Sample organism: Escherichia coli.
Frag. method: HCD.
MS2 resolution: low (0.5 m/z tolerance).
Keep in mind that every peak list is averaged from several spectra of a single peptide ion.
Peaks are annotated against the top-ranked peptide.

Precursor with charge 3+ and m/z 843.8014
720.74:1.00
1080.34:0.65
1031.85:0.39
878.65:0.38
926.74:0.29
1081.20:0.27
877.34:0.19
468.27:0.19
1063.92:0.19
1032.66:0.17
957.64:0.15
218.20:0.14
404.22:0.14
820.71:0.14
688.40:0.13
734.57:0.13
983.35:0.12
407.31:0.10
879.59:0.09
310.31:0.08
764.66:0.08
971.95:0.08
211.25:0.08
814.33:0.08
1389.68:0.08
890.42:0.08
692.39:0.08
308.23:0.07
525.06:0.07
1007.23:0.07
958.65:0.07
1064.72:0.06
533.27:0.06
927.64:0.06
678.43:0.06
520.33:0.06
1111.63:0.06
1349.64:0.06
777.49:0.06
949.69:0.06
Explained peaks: {"218.20": "y2 +AK", "404.22": "y3 +W", "533.27": "y4 +E", "1111.63": "y10", "734.57": "y13^2+ +ISR", "820.71": "y15^2+ +GD", "877.34": "y16^2+ +I", "926.74": "y17^2+ +V", "983.35": "y18^2+ +I", "1031.85": "y19^2+ +P", "688.40": "y19^3+", "1080.34": "y20^2+ +P", "720.74": "y20^3+", "468.27": "b4", "678.43": "b6 +PI", "777.49": "b7 +V", "949.69": "b18^2+", "1063.92": "b20^2+ +VE"}
Ranked matches:
- C(pyrocam)VKPPIVIGDISRPAPITVEWAK (prob. 99%)
Modifications: cyclised carbamidomethylation on C1 | From protein: 5-methyltetrahydropteroyltriglutamate--homocysteine methyltransferase (metE, P25665) | Position in protein: 516-538 | Species: Escherichia coli | Residues whose order the peaks leave open: C1-K3, G9-D10, I11-R13, P14-T18, A22-K23